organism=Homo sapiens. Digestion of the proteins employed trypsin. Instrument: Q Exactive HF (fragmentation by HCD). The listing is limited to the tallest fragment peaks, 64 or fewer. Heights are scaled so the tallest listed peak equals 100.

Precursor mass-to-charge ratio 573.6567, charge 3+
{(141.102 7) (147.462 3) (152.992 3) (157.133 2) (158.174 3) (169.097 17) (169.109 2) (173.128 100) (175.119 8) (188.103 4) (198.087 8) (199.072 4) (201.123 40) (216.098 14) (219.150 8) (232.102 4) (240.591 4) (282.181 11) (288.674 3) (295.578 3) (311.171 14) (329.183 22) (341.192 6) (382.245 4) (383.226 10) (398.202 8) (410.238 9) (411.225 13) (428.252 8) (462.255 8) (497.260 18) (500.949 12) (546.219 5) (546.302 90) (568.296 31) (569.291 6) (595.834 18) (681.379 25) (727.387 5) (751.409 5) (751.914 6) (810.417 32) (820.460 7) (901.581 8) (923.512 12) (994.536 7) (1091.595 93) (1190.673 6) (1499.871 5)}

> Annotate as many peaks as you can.
ion	m/z
int. PA-CO	141.102
int. PA	169.097
a2	173.128
y1	175.119
int. QS-CO	188.103
int. QS-H2O	198.087
b2	201.123
int. QS	216.098
int. PAL	282.181
b3-H2O	311.171
b3	329.183
y6^2	341.192
b4-H2O	398.202
int. PALE	411.225
int. QSIV	428.252
y8^2	462.255
y4	497.260
y10^2	546.302
y5	568.296
y11^2	595.834
y6	681.379
y14-NH3^2	751.409
y14-NH3^2 isotope	751.914
y7	810.417
y8	923.512
y9	994.536
y10	1091.595
y11	1190.673

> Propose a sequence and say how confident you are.
* SIQSIVPALEIANAHR [0.99]